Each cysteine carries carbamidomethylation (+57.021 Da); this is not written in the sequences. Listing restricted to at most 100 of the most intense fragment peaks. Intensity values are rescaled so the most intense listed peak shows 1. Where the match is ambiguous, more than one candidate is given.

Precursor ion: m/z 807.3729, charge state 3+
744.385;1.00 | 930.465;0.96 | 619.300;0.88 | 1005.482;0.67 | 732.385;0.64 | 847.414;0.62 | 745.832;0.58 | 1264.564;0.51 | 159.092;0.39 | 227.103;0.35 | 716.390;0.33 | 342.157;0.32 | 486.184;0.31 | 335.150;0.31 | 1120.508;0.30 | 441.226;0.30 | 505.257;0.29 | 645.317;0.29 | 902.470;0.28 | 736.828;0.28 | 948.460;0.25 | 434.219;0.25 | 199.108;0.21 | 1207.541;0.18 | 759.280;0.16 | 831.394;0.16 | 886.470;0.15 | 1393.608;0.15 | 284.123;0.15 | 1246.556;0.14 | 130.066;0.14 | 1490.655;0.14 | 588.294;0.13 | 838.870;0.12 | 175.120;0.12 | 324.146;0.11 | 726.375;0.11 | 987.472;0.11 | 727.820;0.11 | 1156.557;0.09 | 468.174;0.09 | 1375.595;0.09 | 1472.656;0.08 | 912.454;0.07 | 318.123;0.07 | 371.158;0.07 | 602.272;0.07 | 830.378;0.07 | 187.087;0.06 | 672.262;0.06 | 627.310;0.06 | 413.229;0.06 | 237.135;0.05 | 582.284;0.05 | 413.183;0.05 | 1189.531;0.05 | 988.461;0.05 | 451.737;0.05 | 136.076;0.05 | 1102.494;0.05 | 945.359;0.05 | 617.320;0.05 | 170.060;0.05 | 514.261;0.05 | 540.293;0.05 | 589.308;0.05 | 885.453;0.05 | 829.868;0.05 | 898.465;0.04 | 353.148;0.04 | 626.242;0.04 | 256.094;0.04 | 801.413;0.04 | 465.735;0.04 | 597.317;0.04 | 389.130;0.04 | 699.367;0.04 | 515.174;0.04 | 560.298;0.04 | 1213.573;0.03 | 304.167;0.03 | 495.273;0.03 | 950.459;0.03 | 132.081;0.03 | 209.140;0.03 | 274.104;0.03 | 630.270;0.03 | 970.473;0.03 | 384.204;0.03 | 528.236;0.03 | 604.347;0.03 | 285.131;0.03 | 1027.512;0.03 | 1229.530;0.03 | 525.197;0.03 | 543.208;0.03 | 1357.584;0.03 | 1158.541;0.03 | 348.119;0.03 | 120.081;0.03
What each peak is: 175.120 -> y1 +R, 335.150 -> y2 +C, 434.219 -> y3 +V, 505.257 -> y4 +A, 619.300 -> y5 +N, 732.385 -> y6 +I, 847.414 -> y7 +D, 948.460 -> y8 +T, 1005.482 -> y9 +G, 1120.508 -> y10 +D, 1207.541 -> y11 +S, 1264.564 -> y12 +G, 1393.608 -> y13 +E, 1490.655 -> y14 +P, 745.832 -> y14^2+, 838.870 -> y15^2+ +W, 342.157 -> b3 +GFH, 441.226 -> b4 +V, 588.294 -> b5 +F, 645.317 -> b6 +G, 744.385 -> b7 +V, 930.465 -> b8 +W, 465.735 -> b8^2+, 1027.512 -> b9 +P, 514.261 -> b9^2+, 1156.557 -> b10 +E, 1213.573 -> b11 +G, 1472.656 -> b14 +SDG, 318.123 -> y2-NH3, 602.272 -> y5-NH3, 830.378 -> y7-NH3, 987.472 -> y9-H2O, 988.461 -> y9-NH3, 1102.494 -> y10-H2O, 1189.531 -> y11-H2O, 1246.556 -> y12-H2O, 1375.595 -> y13-H2O, 829.868 -> y15-H2O^2+, 187.087 -> b2-H2O, 324.146 -> b3-H2O, 627.310 -> b6-H2O, 726.375 -> b7-H2O, 912.454 -> b8-H2O, 413.229 -> a4, 560.298 -> a5, 617.320 -> a6, 716.390 -> a7, 902.470 -> a8, 199.108 -> internal PE-CO, 209.140 -> internal HV-CO, 227.103 -> internal PE, 237.135 -> internal HV, 256.094 -> internal EGS-H2O, 274.104 -> internal EGS, 284.123 -> internal PEG, 304.167 -> internal VFG, 371.158 -> internal PEGS, 384.204 -> internal FHV, 389.130 -> internal EGSD, 413.183 -> internal WPE, 486.184 -> internal PEGSD, 543.208 -> internal PEGSDG, 120.081 -> Imm-F, 159.092 -> Imm-W
Putative peptide: GFHVFGVWPEGSDGTDINAVCR
How sure: very high
Modifications: only the fixed ones
Formula: C107H154N30O33S
Monoisotopic mass: 2419.1015 Da
Precursor mass error: -1.9 ppm
From protein: Echinoderm microtubule-associated protein-like 1 (Eml1, Q05BC3)
Neutral mass: 2419.097 Da
Termini: one end was not made by the enzyme

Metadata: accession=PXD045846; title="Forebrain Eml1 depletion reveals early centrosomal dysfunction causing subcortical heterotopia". The biological material was derived from Mus musculus. Sample details: strain: Neuro2A; material: cells; genotype: BioID-EML1 wild type; treatment: biotin; dose: 0.05 mM; extract: streptavidin pull-down of biotinylated proteins. The proteins underwent trypsin digestion. Spectra were recorded on Q Exactive using HCD fragmentation.